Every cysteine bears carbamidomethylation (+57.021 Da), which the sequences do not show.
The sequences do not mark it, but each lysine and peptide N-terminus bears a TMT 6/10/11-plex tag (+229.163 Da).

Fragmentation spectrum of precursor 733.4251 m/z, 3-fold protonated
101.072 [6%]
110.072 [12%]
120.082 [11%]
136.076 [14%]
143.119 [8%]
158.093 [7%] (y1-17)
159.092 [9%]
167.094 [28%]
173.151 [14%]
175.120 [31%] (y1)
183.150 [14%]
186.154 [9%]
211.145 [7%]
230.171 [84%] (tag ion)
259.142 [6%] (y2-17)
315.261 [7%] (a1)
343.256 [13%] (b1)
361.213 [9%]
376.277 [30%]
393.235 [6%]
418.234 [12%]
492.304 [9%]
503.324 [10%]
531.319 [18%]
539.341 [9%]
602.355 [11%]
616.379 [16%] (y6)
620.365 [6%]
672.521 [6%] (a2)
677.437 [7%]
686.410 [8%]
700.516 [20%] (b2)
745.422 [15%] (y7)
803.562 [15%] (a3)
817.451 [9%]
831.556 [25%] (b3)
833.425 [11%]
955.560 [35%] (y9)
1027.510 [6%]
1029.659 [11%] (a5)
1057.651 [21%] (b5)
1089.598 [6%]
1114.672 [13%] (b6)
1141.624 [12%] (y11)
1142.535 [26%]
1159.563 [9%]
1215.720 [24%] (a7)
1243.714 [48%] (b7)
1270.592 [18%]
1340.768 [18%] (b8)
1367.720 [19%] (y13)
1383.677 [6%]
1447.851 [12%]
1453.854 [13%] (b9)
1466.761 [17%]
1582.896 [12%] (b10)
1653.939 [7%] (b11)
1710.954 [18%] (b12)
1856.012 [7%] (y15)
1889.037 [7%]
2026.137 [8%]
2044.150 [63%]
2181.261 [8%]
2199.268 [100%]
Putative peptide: LKMPEGEPIEAGIVTR
How sure: near certain, 99%
PTMs: only the fixed ones
Formula: C92[13C]8H170N22[15N]2O28S
Precursor error: -0.5 ppm
Bonds covered: 12 of 15
Protein's organism: Cupriavidus necator
Measured neutral mass: 2197.253 Da
Stretches of unproven order: P4-E5, I13-T15

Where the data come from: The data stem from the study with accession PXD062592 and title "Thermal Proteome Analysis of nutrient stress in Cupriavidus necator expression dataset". Sample origin: Cupriavidus necator H16. Conditions of this sample: strain: H16; material: cells. Protease used: trypsin. The mass spectrometer was Q Exactive. Processing: isotope clusters collapsed and converted to charge 1; other peaks left as measured.